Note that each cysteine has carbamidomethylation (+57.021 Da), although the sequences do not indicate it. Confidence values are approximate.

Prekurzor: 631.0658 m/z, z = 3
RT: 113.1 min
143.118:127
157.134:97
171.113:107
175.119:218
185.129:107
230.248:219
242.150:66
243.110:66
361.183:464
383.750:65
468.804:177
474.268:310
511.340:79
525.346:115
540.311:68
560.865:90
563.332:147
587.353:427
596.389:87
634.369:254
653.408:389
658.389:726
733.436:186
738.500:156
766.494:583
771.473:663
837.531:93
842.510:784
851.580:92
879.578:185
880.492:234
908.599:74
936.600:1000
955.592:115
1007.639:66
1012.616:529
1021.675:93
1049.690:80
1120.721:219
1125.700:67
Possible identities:
1) GRLVAVGLLGIALALLGER, 0.99
Mods: none | Chemical formula: C86H155N25O22 | Precursor error: -1.2 ppm | Source protein: Serum paraoxonase/arylesterase 2 (PON2, Q15165) | Protein's organism: Homo sapiens
Assigned peaks:
b10	936.60
y8	842.51
y6	658.39
y7	771.47
b8	766.49
y10	1012.62
y3	361.18
y5	587.35
b7	653.41
y4	474.27
b12	1120.72
y1	175.12
b9	879.58
b10++	468.80
a8	738.50
internal VA-CO	143.12
y9	955.59
b11++	525.35
internal IA	185.13
internal VA	171.11
internal IA-CO	157.13
a9	851.58
b12++	560.87
b6	596.39
b11	1049.69
a10	908.60
y11	1125.70
internal GIA	242.15
b8++	383.75

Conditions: The analysed material came from Homo sapiens. Experimental condition: material: lung tissue; clinical group: lung adenocarcinoma tumor; method: nanoLC-MS/MS, Q Exactive Plus, data-dependent, label-free. Protein cleavage by trypsin. Fragmentation used: HCD.